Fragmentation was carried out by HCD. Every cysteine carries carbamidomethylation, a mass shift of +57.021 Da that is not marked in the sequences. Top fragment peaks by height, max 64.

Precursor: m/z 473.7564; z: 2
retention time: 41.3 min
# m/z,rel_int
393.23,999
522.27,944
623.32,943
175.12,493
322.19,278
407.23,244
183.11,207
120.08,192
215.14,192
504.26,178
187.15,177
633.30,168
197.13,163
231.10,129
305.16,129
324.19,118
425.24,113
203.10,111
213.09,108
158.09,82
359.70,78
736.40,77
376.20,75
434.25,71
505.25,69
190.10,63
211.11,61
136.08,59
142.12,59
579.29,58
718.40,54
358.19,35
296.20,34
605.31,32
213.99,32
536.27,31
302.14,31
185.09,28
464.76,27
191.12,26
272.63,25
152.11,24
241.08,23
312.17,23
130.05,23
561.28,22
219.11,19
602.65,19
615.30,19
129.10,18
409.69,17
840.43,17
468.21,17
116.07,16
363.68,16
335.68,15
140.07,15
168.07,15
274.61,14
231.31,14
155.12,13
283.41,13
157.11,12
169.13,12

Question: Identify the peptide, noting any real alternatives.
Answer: [Gln->pyro-Glu]-QVLTEAFR - 99%

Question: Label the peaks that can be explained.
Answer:
mz,ion
120.08,immonium F
157.11,y1-H2O
158.09,y1-NH3
175.12,y1
183.11,a2
187.15,int. LT-CO
191.12,int. AF-CO
197.13,int. LT-H2O
203.10,int. TE-CO
211.11,b2
213.09,int. TE-H2O
215.14,int. LT
219.11,int. AF
231.10,int. TE
296.20,a3
302.14,int. TEA
305.16,y2-NH3
312.17,y5++
322.19,y2
324.19,b3
359.70,y6-H2O++
376.20,y3-NH3
393.23,y3
407.23,b4-H2O
425.24,b4
464.76,precursor-H2O++
504.26,y4-H2O
522.27,y4
536.27,b5-H2O
605.31,y5-H2O
623.32,y5
718.40,y6-H2O
736.40,y6